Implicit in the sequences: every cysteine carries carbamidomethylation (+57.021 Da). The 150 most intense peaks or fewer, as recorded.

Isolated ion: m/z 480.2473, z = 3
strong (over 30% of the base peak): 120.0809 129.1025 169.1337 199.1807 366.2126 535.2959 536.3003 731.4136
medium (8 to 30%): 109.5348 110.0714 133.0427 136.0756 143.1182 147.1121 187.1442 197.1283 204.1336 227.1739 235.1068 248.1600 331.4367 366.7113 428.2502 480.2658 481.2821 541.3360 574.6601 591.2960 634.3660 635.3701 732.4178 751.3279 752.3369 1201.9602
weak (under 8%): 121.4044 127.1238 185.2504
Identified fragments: 120.0809 Imm-F, 129.1025 y1-18, 248.1600 y2, 591.2960 y5, 133.0427 Imm-C(cam), 751.3279 y6, 541.3360 b5, 752.3369 y6+i, 147.1121 y1, 428.2502 b4
Best candidate: DKIALFCDIDTK
Estimated confidence: almost certain, 99%
Elemental formula: C63H103N15O21S
Theoretical neutral mass: 1437.7174 Da
Precursor mass error: +1.9 ppm
Intensity explained: 32%
Protein: CTP synthase (pyrG, A0ABN3ZDM4)
Position in protein: 223-234
Organism: Bacillus atrophaeus
Order not fixed by the main ion series: D1-A4, D8-D10

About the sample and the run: Species: Bacillus atrophaeus ATCC 9372. Recorded for this sample: strain: ATCC 9372; material: spores; extract: SDS-PAGE single band, trypsin digest. Protease: trypsin. MS used: Q Exactive HF.